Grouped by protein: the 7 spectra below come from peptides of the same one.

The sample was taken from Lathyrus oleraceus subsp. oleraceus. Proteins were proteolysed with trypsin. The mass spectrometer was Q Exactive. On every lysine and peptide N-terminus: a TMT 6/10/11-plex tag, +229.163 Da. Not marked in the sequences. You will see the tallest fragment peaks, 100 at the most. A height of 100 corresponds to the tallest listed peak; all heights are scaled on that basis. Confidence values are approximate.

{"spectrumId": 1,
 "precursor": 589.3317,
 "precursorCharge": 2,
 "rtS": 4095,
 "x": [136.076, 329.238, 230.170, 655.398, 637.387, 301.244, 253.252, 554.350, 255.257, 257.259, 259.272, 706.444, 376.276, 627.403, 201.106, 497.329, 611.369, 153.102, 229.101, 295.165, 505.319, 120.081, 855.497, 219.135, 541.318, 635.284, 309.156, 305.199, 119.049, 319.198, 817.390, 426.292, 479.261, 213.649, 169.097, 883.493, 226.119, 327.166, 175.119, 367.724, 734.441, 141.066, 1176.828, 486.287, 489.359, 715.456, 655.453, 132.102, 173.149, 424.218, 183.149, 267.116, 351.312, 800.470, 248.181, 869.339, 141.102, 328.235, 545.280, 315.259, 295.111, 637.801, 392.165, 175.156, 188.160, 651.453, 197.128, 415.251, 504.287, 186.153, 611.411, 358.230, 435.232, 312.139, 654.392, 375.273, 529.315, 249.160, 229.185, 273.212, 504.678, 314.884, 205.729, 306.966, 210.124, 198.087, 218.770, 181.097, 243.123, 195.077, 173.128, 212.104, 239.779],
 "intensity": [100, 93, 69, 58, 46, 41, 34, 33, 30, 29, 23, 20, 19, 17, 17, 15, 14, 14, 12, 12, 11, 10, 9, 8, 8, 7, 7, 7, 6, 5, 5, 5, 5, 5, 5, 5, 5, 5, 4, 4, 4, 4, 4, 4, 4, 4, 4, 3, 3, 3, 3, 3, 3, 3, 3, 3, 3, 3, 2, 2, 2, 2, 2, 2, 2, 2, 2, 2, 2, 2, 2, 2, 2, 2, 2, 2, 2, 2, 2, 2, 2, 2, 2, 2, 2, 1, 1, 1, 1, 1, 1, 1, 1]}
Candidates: {"VPAGTPMYL": "99%"}
Fragment ions: {"y1": 132.102, "imm(Y)": 136.076, "int PA-CO": 141.102, "int PA": 169.097, "int PM-CO": 201.106, "int PAG": 226.119, "int PM": 229.101, "cleaved tag": 230.170, "int MY-CO": 267.116, "int MY": 295.111, "y2": 295.165, "a1": 301.244, "int PAGT": 327.166, "b1": 329.238, "int PMY": 392.165, "int PAGTP": 424.218, "b2": 426.292, "b3": 497.329, "b4": 554.350, "a5": 627.403, "b5-H2O": 637.387, "b5": 655.398, "b6-H2O": 734.441, "a7": 855.497, "b7": 883.493}

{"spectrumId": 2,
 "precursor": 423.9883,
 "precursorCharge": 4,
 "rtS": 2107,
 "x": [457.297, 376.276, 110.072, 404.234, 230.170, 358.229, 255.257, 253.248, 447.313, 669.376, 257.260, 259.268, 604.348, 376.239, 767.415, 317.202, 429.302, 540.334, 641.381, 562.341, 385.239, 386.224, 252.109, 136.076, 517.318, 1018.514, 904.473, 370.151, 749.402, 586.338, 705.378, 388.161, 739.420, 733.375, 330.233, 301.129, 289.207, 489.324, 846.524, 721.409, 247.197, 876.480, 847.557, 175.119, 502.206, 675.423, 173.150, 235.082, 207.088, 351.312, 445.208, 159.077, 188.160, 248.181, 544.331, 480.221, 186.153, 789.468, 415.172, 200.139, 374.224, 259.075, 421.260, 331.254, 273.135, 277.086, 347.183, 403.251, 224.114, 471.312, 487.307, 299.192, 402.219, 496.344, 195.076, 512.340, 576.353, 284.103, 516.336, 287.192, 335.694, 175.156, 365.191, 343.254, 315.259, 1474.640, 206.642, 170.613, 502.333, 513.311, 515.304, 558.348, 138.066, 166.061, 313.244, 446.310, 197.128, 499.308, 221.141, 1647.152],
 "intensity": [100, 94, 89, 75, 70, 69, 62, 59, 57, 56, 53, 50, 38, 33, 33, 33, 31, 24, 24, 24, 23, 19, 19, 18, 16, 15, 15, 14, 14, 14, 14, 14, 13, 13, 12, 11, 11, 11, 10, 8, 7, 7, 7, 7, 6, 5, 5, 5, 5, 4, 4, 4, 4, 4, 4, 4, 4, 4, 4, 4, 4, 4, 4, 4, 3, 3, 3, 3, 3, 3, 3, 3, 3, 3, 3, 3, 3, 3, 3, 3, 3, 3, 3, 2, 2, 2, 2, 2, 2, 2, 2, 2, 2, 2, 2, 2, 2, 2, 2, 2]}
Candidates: {"SSISYHNIN[+0.9840]AK": "99%"}
Fragment ions: {"imm(H)": 110.072, "imm(Y)": 136.076, "cleaved tag": 230.170, "a1": 289.207, "b1": 317.202, "int HNI": 365.191, "int SYH-H2O": 370.151, "a2": 376.239, "y1": 376.276, "b2-H2O": 386.224, "int SYH": 388.161, "b2": 404.234, "int YHN": 415.172, "y2-H2O": 429.302, "y2": 447.313, "int HNIN[+0.9840]": 480.221, "a3": 489.324, "b3-H2O": 499.308, "int SYHN": 502.206, "b3": 517.318, "y3-H2O": 544.331, "y3": 562.341, "a4": 576.353, "b4-H2O": 586.338, "b4": 604.348, "y4": 675.423, "a5": 739.420, "b5-H2O": 749.402, "b5": 767.415, "y5": 789.468, "a6": 876.480, "b6": 904.473, "b7": 1018.514}

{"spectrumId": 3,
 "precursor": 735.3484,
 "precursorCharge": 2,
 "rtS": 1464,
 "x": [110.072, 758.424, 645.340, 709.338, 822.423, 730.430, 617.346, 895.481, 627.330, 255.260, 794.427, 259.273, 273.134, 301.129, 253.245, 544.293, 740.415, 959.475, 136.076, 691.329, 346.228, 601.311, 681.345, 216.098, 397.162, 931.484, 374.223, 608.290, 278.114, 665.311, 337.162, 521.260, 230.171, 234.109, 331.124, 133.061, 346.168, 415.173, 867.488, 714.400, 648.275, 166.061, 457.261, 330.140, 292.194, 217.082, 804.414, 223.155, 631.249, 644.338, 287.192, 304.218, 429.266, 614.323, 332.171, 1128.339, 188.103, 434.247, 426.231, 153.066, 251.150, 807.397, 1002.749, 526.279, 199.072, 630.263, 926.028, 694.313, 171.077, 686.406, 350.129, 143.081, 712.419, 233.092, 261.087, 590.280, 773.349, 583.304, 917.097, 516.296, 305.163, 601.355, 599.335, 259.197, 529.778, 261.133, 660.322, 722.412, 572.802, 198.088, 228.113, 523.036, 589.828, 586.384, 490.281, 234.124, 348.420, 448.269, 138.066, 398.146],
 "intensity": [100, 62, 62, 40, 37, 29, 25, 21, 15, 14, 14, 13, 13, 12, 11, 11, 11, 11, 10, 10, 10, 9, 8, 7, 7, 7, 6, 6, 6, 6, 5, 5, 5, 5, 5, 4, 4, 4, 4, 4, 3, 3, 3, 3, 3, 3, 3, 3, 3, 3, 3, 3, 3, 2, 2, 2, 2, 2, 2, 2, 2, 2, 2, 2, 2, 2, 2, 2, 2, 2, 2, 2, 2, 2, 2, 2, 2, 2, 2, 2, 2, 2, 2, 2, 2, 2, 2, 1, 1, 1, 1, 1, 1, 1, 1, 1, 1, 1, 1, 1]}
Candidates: {"GSM[+15.9949]STIHYNTN": "99%"}
Fragment ions: {"imm(H)": 110.072, "y1": 133.061, "imm(Y)": 136.076, "y2-H2O": 216.098, "y2-NH3": 217.082, "cleaved tag": 230.171, "y2": 234.109, "a1": 259.197, "b1": 287.192, "y3-H2O": 330.140, "y3-NH3": 331.124, "a2": 346.228, "b2": 374.223, "int HYN": 415.173, "b3-CH4SO": 457.261, "b3": 521.260, "b4-CH4SO": 544.293, "b4-H2O": 590.280, "b4": 608.290, "y5-H2O": 630.263, "y5-NH3": 631.249, "b5-CH4SO": 645.340, "y5": 648.275, "b10-H2O++": 660.322, "a5": 681.345, "b5-H2O": 691.329, "b5": 709.338, "b6-CH4SO": 758.424, "a6": 794.427, "b6-H2O": 804.414, "b6": 822.423, "b7-CH4SO": 895.481, "a7": 931.484, "b7": 959.475}

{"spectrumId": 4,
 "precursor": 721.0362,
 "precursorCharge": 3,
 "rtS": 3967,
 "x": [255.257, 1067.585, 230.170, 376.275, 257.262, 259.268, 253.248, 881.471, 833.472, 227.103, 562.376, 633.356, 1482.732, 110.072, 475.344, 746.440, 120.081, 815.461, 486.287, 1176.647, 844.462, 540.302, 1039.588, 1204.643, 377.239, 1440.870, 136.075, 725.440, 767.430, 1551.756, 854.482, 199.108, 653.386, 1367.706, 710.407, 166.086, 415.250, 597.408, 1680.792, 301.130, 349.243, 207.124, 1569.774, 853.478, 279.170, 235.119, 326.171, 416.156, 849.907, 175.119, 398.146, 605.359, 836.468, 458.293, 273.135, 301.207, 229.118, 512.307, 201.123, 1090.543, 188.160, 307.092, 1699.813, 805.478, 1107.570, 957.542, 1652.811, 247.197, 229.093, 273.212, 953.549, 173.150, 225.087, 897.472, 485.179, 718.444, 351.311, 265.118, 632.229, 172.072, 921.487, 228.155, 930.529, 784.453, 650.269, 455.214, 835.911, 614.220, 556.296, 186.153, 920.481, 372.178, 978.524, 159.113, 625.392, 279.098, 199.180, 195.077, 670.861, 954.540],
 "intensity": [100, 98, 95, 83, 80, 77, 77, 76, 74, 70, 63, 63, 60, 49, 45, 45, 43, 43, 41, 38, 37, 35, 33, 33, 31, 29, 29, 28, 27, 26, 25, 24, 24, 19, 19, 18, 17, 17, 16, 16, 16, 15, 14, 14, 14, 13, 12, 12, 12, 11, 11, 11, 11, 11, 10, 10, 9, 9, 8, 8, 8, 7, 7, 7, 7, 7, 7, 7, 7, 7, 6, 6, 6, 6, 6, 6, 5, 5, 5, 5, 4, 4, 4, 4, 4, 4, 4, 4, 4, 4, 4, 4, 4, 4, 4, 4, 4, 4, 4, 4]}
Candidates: {"ANAFLSPHHYDSEAILF": "99%"}
Fragment ions: {"imm(H)": 110.072, "imm(F)": 120.081, "imm(Y)": 136.075, "y1": 166.086, "cleaved tag": 230.170, "a1": 273.212, "y2": 279.170, "b1": 301.207, "int PHH": 372.178, "b2": 415.250, "int HYD": 416.156, "a3": 458.293, "b3": 486.287, "a4": 605.359, "b4": 633.356, "int PHHYD": 650.269, "a5": 718.444, "b5": 746.440, "a6": 805.478, "b6-H2O": 815.461, "b6": 833.472, "b13++": 849.907, "b7": 930.529, "a8": 1039.588, "b8": 1067.585, "a9": 1176.647, "b9": 1204.643, "b10": 1367.706, "b11": 1482.732, "b12-H2O": 1551.756, "b12": 1569.774, "b13-H2O": 1680.792}

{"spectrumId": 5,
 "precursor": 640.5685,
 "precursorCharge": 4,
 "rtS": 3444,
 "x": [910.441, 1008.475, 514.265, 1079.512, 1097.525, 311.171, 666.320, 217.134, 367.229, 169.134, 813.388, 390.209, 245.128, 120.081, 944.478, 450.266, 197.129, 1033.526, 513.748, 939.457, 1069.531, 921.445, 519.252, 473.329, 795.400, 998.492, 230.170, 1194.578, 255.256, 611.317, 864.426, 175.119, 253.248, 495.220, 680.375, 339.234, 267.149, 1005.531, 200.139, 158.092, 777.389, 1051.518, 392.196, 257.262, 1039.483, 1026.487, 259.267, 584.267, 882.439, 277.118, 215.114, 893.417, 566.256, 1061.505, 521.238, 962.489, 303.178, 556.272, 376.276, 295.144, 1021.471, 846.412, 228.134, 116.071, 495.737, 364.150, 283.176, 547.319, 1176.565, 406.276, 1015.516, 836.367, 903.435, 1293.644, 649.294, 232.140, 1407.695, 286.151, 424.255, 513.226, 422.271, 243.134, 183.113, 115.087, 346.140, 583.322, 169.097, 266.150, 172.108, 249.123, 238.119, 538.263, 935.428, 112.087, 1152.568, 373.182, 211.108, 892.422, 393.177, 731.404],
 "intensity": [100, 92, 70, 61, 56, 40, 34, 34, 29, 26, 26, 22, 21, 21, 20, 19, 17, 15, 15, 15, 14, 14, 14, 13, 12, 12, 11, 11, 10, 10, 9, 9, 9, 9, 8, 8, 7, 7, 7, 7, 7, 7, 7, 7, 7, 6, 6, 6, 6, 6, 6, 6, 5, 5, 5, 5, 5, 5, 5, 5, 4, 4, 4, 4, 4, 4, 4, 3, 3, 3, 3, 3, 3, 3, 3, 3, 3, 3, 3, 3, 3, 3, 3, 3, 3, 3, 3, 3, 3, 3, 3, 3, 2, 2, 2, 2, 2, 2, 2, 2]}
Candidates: {"HM[+15.9949]PPSSGSAPVNLEPFFESAGR": "95%"}
Fragment ions: {"imm(R-NH3)": 112.087, "imm(F)": 120.081, "y1-NH3": 158.092, "int AP": 169.097, "int PV-CO": 169.134, "y1": 175.119, "int PV": 197.129, "int NL-CO": 200.139, "y2-NH3": 215.114, "int PF-CO": 217.134, "int NL": 228.134, "cleaved tag": 230.170, "y2": 232.140, "int LE": 243.134, "int PF": 245.128, "int FE-CO": 249.123, "int FF-CO": 267.149, "int FE": 277.118, "y3-NH3": 286.151, "int FF": 295.144, "y3": 303.178, "int PVN": 311.171, "a1": 339.234, "int FES-H2O": 346.140, "int FES": 364.150, "b1": 367.229, "y4-NH3": 373.182, "y4": 390.209, "int PFF": 392.196, "int PVNL": 424.255, "b2-CH4SO": 450.266, "int PPSSGS": 513.226, "b8++": 513.748, "b2": 514.265, "y5": 519.252, "int EPFF": 521.238, "b3-CH4SO": 547.319, "a3": 583.322, "b3": 611.317, "y6-NH3": 649.294, "y6": 666.320, "b5-CH4SO": 731.404, "b5-H2O": 777.389, "b5": 795.400, "y7": 813.388, "b6-H2O": 864.426, "b6": 882.439, "y8-H2O": 892.422, "y8-NH3": 893.417, "y8": 910.441, "b7-H2O": 921.445, "b7": 939.457, "b8-CH4SO": 962.489, "a8": 998.492, "b8-H2O": 1008.475, "y9-H2O": 1021.471, "b8": 1026.487, "b9-CH4SO": 1033.526, "y9": 1039.483, "a9": 1069.531, "b9-H2O": 1079.512, "b9": 1097.525, "y10": 1152.568, "b10-H2O": 1176.565, "b10": 1194.578, "b11": 1293.644, "b12": 1407.695}

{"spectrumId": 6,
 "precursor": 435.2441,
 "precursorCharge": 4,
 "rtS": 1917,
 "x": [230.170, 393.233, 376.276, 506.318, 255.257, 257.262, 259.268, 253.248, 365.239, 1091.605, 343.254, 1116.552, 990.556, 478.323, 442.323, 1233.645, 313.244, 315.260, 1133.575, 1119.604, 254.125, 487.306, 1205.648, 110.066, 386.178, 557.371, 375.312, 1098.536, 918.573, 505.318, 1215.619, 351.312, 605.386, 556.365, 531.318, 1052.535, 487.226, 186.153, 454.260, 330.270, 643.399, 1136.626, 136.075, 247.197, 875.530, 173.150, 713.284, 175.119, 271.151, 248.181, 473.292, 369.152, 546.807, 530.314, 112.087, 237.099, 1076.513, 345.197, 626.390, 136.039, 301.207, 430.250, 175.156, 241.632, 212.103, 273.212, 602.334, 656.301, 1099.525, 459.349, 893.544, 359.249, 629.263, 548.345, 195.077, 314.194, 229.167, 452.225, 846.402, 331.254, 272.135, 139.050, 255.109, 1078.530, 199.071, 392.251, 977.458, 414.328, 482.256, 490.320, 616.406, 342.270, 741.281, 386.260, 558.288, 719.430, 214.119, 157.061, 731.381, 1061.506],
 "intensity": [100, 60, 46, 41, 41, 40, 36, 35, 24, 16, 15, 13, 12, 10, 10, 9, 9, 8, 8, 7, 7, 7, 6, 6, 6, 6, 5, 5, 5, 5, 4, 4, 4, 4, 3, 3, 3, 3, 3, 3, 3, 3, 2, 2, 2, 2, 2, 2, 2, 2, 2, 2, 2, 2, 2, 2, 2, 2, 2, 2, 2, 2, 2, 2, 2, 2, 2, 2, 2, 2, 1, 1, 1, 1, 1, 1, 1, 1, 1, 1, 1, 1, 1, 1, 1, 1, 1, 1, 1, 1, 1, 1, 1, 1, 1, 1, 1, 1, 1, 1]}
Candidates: {"YLVNRDENEK": "99%"}
Fragment ions: {"imm(R-NH3)": 112.087, "imm(Y)": 136.075, "cleaved tag": 230.170, "y1-NH3": 359.249, "a1": 365.239, "y1": 376.276, "int NRD": 386.178, "b1": 393.233, "a2": 478.323, "y2-H2O": 487.306, "y2": 505.318, "b2": 506.318, "y7-H2O++": 558.288, "y3-NH3": 602.334, "b3": 605.386, "b4": 719.430, "y4-NH3": 731.381, "y5-NH3": 846.402, "b5": 875.530, "b6": 990.556, "a7": 1091.605, "y7-NH3": 1116.552, "b7": 1119.604, "y7": 1133.575, "a8": 1205.648, "b8": 1233.645}

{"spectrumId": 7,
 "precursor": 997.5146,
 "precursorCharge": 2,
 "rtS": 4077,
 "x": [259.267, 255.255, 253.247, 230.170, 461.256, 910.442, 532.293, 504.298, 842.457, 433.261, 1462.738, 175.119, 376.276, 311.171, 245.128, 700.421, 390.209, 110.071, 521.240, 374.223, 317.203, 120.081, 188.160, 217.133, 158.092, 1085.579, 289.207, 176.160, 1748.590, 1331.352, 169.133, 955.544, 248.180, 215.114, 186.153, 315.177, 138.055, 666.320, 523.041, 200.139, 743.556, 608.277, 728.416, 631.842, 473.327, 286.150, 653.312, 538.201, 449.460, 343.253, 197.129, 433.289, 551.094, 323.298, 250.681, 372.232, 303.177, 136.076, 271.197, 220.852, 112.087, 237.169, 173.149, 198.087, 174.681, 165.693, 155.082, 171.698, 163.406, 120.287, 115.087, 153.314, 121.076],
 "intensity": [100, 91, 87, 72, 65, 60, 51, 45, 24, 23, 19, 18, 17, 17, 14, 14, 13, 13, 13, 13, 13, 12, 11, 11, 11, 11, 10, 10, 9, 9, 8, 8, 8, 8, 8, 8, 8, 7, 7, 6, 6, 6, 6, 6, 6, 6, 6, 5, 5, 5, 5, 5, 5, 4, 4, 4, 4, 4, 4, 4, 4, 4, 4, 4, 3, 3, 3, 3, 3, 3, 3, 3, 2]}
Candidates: {"SGSAPVNLEPFFESAGR": "99%"}
Fragment ions: {"imm(R-NH3)": 112.087, "imm(F)": 120.081, "y1-NH3": 158.092, "y1": 175.119, "y2-NH3": 215.114, "cleaved tag": 230.170, "y3-NH3": 286.150, "a1": 289.207, "y3": 303.177, "int PVN": 311.171, "b1": 317.203, "b2": 374.223, "y4": 390.209, "a3": 433.261, "b3": 461.256, "a4": 504.298, "int EPFF": 521.240, "b4": 532.293, "y6": 666.320, "a6": 700.421, "b6": 728.416, "b7": 842.457, "y8": 910.442, "b8": 955.544, "y13": 1462.738}

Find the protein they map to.
p54 protein (p54, O49927, Pisum sativum).

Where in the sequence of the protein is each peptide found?
ANAFLSPHHYDSEAILF (137-153), VPAGTPMYL (182-190), YLVNRDENEK (189-198), HMPPSSGSAPVNLEPFFESAGR (205-226), SGSAPVNLEPFFESAGR (210-226), GSMSTIHYNTN (334-344), SSISYHNINAK (377-387).

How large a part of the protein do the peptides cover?
A total of 78 of 483 residues (16%).